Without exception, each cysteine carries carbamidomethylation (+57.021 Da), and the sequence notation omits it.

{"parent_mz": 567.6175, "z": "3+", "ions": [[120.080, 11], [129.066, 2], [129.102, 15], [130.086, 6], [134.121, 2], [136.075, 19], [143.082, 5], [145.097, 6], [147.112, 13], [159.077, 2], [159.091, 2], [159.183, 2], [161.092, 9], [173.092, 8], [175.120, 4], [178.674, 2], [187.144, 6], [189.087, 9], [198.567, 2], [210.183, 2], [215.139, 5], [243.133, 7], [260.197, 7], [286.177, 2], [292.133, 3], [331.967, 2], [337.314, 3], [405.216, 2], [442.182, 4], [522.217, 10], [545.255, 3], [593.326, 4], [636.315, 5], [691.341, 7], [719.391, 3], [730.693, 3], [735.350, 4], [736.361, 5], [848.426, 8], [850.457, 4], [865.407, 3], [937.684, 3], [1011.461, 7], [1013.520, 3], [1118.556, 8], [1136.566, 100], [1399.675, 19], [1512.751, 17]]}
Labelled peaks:
y11+ 1399.675
Imm-Y 136.075
y12+ 1512.751
y1-H2O+ 129.102
y1+ 147.112
Imm-F 120.080
a2+ 161.092
b2+ 189.087
y2+ 260.197
y11-H2O++ 691.341
y1-NH3+ 130.086
y7+ 850.457
y5+ 593.326
y8+ 1013.520
First choice: STIEEQYKEFGEIK (99%)
Chemical formula: C76H117N17O27
Calculated mass: 1699.8305 Da
Error: +0.1 ppm
Measured neutral mass: 1699.831 Da

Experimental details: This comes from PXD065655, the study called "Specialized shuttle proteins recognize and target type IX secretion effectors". Species of origin: Flavobacterium johnsoniae. Sample details: strain: CJ1827 (streptomycin-resistant derivative of ATCC 17061); material: cell lysate; medium: Casitone Yeast Extract (CYE); extract: anti-GFP co-immunoprecipitation after DSSO cross-linking. Digestion: trypsin. Data acquired on Q Exactive Plus. Multiply charged fragments may be listed at their singly charged m/z, since the data were charge-deconvoluted.